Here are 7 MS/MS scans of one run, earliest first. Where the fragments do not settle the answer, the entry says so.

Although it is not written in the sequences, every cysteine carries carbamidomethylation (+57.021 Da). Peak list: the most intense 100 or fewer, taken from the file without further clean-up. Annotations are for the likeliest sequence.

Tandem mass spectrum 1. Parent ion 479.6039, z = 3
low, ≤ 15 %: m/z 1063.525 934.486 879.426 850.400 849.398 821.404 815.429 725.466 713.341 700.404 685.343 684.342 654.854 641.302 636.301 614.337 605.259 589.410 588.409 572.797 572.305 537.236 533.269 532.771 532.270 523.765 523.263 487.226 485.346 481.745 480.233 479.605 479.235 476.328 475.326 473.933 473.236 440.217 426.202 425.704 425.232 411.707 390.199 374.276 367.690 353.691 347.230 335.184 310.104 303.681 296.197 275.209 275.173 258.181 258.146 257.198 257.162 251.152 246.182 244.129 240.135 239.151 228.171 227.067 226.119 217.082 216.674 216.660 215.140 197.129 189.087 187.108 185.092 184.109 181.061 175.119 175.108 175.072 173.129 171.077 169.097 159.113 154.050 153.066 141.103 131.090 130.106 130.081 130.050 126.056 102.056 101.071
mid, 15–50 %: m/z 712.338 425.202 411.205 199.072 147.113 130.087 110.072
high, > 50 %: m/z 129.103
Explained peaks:
y1 +K	147.113
y11++	654.854
b2 +KE	258.146
b7	821.404
b7++	411.205
b8 +I	934.486
y1-H2O	129.103
y1-NH3	130.087
b2-H2O	240.135
parent-NH3+++	473.933
parent+++	479.605
imm E	102.056
y1-NH3 M+1	131.090
b7++ M+1	411.707
Top hit: KEAYDTLIKDLK (85%)
Mass error: -1.7 ppm | Matched intensity: 34% | Backbone bonds with an ion: 5 of 11 | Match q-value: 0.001 | Residues whose order the peaks leave open: A3-L7, K9-L11

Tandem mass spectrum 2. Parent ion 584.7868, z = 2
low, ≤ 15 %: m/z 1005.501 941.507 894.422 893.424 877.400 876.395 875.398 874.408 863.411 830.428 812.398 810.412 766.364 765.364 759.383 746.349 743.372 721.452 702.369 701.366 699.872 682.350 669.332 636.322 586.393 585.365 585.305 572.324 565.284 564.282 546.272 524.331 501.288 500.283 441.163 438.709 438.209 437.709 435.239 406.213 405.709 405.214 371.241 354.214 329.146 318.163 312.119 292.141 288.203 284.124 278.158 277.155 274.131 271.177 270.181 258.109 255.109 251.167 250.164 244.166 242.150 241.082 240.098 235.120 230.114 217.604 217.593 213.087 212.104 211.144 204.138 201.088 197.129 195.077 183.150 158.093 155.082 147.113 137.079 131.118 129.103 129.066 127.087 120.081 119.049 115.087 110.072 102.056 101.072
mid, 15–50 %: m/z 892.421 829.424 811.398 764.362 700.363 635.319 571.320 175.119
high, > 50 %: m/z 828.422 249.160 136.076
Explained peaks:
y1 +R	175.119
y2 +L	288.203
y3 +M[Oxidation]	435.239
y4 +E	564.282
y5 +A	635.319
y5++	318.163
y6 +E	764.362
y7 +Q	892.421
y8 +I	1005.501
b2 +YI	277.155
b3 +Q	405.214
y1-NH3	158.093
y2-NH3	271.177
y3-CH4SO	371.241
y4-CH4SO	500.283
y4-H2O	546.272
y4-NH3++	274.131
y5-CH4SO	571.320
y6-CH4SO	700.363
y6-H2O	746.349
y7-CH4SO	828.422
y7-H2O	874.408
y7-NH3	875.398
y7-H2O++	437.709
y8-CH4SO	941.507
a2	249.160
int(EA)	201.088
int(QE-CO)	230.114
int(QE-H2O)	240.098
int(IQ)	242.150
int(QE)	258.109
int(QEA)	329.146
imm Q	101.072
imm E	102.056
imm Y	136.076
imm Y M+1	137.079
a2 M+1	250.164
a2 M+2	251.167
b2 M+1	278.158
y7-H2O++ M+1	438.209
y7-H2O++ M+2	438.709
y4-CH4SO M+1	501.288
y4 M+1	565.284
y5-CH4SO M+1	572.324
y5 M+1	636.322
y6-CH4SO M+1	701.366
y6-CH4SO M+2	702.369
y6 M+1	765.364
y6 M+2	766.364
y7-CH4SO M+1	829.424
y7-CH4SO M+2	830.428
y7-NH3 M+1	876.395
y7-NH3 M+2	877.400
y7 M+1	893.424
y7 M+2	894.422
Top hit: YIQEAEM[Oxidation]LR (99%)
Mass error: -0.3 ppm | Matched intensity: 79% | Backbone bonds with an ion: 8 of 8 | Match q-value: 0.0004 | Residues whose order the peaks leave open: none

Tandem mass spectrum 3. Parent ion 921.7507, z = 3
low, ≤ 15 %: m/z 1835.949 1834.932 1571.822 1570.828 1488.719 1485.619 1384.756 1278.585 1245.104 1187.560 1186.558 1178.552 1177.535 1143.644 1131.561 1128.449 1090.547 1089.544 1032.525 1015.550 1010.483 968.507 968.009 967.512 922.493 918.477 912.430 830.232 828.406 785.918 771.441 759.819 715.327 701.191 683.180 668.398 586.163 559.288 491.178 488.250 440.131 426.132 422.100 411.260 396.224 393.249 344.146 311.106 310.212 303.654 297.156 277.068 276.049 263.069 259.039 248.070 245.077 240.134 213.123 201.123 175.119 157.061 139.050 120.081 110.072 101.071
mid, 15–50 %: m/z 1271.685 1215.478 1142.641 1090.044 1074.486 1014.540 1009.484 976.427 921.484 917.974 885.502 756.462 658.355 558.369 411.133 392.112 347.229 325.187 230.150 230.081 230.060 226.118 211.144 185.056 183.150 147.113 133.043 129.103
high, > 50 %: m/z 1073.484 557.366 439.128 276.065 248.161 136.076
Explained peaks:
y1 +K	147.113
y2 +T	248.161
y3 +V	347.229
y5 +PI	557.366
y7 +AQ	756.462
y8 +E	885.502
y9 +E	1014.540
y10 +K	1142.641
y11 +E	1271.685
y12 +L	1384.756
y14 +GE	1570.828
y14++	785.918
y16 +TY	1834.932
y16++	917.974
y17++ +V	967.512
y19++ +DE	1089.544
b2 +CD	276.065
b3 +Y	439.128
b4 +M[Oxidation]	586.163
b5 +D	701.191
b6 +E	830.232
y1-H2O	129.103
y2-H2O	230.150
y6-NH3	668.398
b5-H2O	683.180
a1	133.043
a2	248.070
a3	411.133
int(PI-CO)	183.150
int(VT)	201.123
int(PI)	211.144
int(QP)	226.118
int(DE)	245.077
int(M[Oxidation]D)	263.069
int(AQP)	297.156
int(PIV)	310.212
int(YM[Oxidation])	311.106
int(DEV)	344.146
int(M[Oxidation]DE)	392.112
int(PIVT)	411.260
int(DYM[Oxidation])	426.132
int(M[Oxidation]DEV)	491.178
imm Q	101.071
imm Y	136.076
b2 M+1	277.068
b3 M+1	440.131
y5 M+1	558.369
y16++ M+1	918.477
y9 M+1	1015.550
y19++ M+1	1090.044
y19++ M+2	1090.547
y10 M+1	1143.644
y14 M+1	1571.822
y16 M+1	1835.949
Top hit: CDYM[Oxidation]DEVTYGELEKEEAQPIVTK (99%)
Mass error: -0.0 ppm | Matched intensity: 64% | Backbone bonds with an ion: 17 of 22 | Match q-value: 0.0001 | Residues whose order the peaks leave open: C1-D2, T8-Y9, G10-E11, A17-Q18, P19-I20

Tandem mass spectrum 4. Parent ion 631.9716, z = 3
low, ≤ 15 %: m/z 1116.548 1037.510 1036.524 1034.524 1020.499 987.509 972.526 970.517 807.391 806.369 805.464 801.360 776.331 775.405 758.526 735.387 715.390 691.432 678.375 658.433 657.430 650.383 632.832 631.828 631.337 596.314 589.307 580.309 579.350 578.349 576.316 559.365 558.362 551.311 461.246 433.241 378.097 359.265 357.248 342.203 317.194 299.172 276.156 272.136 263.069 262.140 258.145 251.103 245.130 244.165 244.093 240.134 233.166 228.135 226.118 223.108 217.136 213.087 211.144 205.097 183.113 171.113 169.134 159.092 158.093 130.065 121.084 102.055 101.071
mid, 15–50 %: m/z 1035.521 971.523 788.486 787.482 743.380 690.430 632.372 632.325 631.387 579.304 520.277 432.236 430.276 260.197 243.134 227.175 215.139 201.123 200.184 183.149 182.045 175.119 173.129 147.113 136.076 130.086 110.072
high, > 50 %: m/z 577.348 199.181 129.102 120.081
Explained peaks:
y1 +R	175.119
y3 +AA	317.194
y4 +L	430.276
y5 +F	577.348
y6 +L	690.430
y7 +P	787.482
b2 +DM[Oxidation]	263.069
y1-NH3	158.093
imm Q	101.071
imm E	102.055
imm F	120.081
imm F M+1	121.084
y5 M+1	578.349
y5 M+2	579.350
y6 M+1	691.432
y7 M+1	788.486
Top hit: DM[Oxidation]QDNKEETPLFLAAR (99%)
Mass error: -0.5 ppm | Matched intensity: 25% | Backbone bonds with an ion: 7 of 15 | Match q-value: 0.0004 | Residues whose order the peaks leave open: D1-M2, Q3-T9
Looks chimeric with: LIDDM[Oxidation]VAQVLK (2+), giving y1 147.113, b2 227.175, y2 260.197, b3 342.203, y3 359.265, y5 558.362, y6 657.430, y9 1034.524

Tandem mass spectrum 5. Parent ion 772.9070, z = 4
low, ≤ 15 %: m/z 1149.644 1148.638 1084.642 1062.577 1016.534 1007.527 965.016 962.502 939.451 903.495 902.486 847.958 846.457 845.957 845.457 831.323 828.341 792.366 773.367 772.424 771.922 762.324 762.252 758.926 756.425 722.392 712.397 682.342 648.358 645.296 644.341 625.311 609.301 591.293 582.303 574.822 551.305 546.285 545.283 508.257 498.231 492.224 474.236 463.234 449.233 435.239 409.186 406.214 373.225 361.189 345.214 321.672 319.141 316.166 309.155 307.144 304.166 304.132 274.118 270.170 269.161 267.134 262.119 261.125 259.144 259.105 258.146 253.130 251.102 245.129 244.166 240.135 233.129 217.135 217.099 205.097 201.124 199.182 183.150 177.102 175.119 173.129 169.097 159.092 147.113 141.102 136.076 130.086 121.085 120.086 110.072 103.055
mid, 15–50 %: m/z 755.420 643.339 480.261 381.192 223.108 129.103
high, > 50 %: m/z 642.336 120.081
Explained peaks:
y1 +R	175.119
y4 +PSW	545.283
y5 +P	642.336
y5++	321.672
y6 +L	755.420
y7 +F	902.486
y8 +N	1016.534
b13++	722.392
b15++ +VF	845.457
b18++ +PAA	965.016
y5-NH3	625.311
b3-H2O	269.161
int(PAA)	240.135
int(SGN)	259.105
int(M[Oxidation]GV)	304.132
int(GVF)	304.166
int(FPA)	316.166
int(GNF)	319.141
int(KPF)	373.225
int(PAASGN)	498.231
imm F	120.081
imm W	159.092
imm F M+1	121.085
y4 M+1	546.285
y5 M+1	643.339
y5 M+2	644.341
y6 M+1	756.425
b15++ M+1	845.957
b15++ M+2	846.457
y7 M+1	903.495
Top hit: GTKPFKPLEQLM[Oxidation]GVFPAASGNFLPPSWR (90%)
Mass error: -0.5 ppm | Matched intensity: 49% | Backbone bonds with an ion: 9 of 27 | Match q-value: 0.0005 | Residues whose order the peaks leave open: G1-G13, V14-F15, P16-A18, S19-G20, P25-W27

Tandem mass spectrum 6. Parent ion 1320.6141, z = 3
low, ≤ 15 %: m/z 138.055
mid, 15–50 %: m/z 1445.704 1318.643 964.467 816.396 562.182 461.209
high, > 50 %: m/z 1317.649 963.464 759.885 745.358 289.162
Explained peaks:
y2 +NR	289.162
y4 +GD	461.209
y7 +GNI	745.358
y8 +A	816.396
y9 +F	963.464
y13	1317.649
y14 +Q	1445.704
b5-H2O	562.182
y9 M+1	964.467
y13 M+1	1318.643
Top hit: EDSTM[Oxidation]ILQTGQEIMELDTSGFATQGPTVFAGNIGDNR (60%)

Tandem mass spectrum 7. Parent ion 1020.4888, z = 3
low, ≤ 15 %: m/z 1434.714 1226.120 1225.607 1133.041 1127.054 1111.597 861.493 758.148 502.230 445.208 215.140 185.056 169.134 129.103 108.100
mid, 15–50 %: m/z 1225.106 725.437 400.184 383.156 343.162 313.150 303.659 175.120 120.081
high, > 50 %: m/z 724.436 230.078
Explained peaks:
y1 +R	175.120
y6	724.436
y7 +H	861.493
y9 +YS	1111.597
b2 +DN	230.078
b3 +L	343.162
b4 +G	400.184
b4-NH3	383.156
int(SDWL)	502.230
imm F	120.081
y6 M+1	725.437
Top hit: DNLGFPVSDWLFSM[Oxidation]WHYSHPPLLER (90%)
Mass error: +0.3 ppm | Matched intensity: 67% | Backbone bonds with an ion: 7 of 24 | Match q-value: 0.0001 | Residues whose order the peaks leave open: D1-N2, F5-H16, Y17-S18, P20-E24

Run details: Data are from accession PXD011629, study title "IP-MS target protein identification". Sample details: material: SDS-PAGE gel band of immunoprecipitate; treatment: immunoprecipitation with monoclonal antibody; extract: antibody pull-down, in-gel digest. The protease used was trypsin. Fragment ions were generated by HCD.